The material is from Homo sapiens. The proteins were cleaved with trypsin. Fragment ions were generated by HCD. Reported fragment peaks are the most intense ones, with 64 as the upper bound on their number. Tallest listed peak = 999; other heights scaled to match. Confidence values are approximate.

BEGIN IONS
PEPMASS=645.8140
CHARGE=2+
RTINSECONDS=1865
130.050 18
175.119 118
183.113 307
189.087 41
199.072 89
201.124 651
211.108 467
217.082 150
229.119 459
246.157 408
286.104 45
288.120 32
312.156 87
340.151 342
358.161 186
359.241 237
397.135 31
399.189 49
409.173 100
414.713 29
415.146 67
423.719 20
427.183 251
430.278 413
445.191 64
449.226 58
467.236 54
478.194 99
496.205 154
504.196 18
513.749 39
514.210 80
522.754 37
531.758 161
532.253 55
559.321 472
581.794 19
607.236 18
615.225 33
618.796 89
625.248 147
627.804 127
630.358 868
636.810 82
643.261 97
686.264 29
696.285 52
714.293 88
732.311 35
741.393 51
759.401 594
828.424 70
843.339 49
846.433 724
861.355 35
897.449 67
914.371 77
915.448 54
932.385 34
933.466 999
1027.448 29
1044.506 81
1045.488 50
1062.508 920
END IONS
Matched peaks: 933.466 y9; 1062.508 y10; 630.358 y6; 846.433 y8; 201.124 a2; 759.401 y7; 559.321 y5; 211.108 b2-H2O; 229.119 b2; 430.278 y4; 246.157 y2; 340.151 b3-H2O; 427.183 b4-H2O; 359.241 y3; 358.161 b3; 531.758 y10 2+; 217.082 internal Q[Deamidated]S; 175.119 y1; 643.261 b6-H2O; 199.072 internal Q[Deamidated]S-H2O; 714.293 b7-H2O; 636.810 prec-H2O 2+; 1044.506 y10-H2O; 514.210 b5-H2O; 914.371 b9-H2O; 828.424 y8-H2O; 445.191 b4; 915.448 y9-H2O; 467.236 y9 2+; 741.393 y7-H2O; 843.339 b8-H2O; 189.087 internal Q[Deamidated]S-CO; 522.754 y10-H2O 2+; 732.311 b7; 861.355 b8; 932.385 b9; 288.120 internal SEA; 414.713 y8-H2O 2+; 423.719 y8 2+
Proposed peptides: {"EVQ[Deamidated]SSEAEALAR": "firm"}
Chemical formula: C52H87N15O23 | Calculated monoisotopic mass: 1289.6099 Da | Matched intensity: 84% | Bond coverage: 10 of 11 | Source protein: GTP-binding protein Di-Ras2 (DIRAS2, Q96HU8) | Protein positions: 130-141 | Neutral mass: 1289.613 Da